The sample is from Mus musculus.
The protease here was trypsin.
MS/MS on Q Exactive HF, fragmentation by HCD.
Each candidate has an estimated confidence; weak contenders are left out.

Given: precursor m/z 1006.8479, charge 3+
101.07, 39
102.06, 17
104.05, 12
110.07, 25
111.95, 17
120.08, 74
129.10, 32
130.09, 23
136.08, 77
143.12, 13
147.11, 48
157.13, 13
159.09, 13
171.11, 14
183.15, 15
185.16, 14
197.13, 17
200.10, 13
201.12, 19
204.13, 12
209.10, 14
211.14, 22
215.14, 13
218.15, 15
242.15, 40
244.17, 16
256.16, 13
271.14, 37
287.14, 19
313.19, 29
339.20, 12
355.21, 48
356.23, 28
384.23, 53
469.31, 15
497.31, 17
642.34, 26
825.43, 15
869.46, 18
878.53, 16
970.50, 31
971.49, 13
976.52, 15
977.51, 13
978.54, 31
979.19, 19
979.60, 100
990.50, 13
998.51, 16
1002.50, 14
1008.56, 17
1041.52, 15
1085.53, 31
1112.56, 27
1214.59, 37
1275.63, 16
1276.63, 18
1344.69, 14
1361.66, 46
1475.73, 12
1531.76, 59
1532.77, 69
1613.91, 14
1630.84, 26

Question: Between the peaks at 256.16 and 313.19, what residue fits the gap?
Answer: A residue mass of 57.02, that of glycine (G), matches the observed gap of 57.03.

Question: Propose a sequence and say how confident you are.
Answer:
1. AAIGALQEASEAYLVGLFEDTNLCAIHAK, probability 0.99

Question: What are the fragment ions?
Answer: y1 = 147.11 | y2 = 218.15 | y3 = 355.21 | y6 = 642.34 | y8 = 869.46 | y9 = 970.50 | y10 = 1085.53 | y11 = 1214.59 | y12 = 1361.66 | y14 = 1531.76 | y15 = 1630.84 | b3 = 256.16 | b4 = 313.19 | b5 = 384.23 | b6 = 497.31 | b11 = 1041.52 | b12 = 1112.56 | b13 = 1275.63 | y1-H2O = 129.10 | y1-NH3 = 130.09 | y2-NH3 = 201.12 | y25-H2O++ = 1344.69 | a5 = 356.23 | a6 = 469.31 | int IG-CO = 143.12 | int IG = 171.11 | int HA = 209.10 | int LQ = 242.15 | imm(Q) = 101.07 | imm(E) = 102.06 | imm(H) = 110.07 | imm(F) = 120.08 | imm(Y) = 136.08 | b13 13C = 1276.63 | y14 13C = 1532.77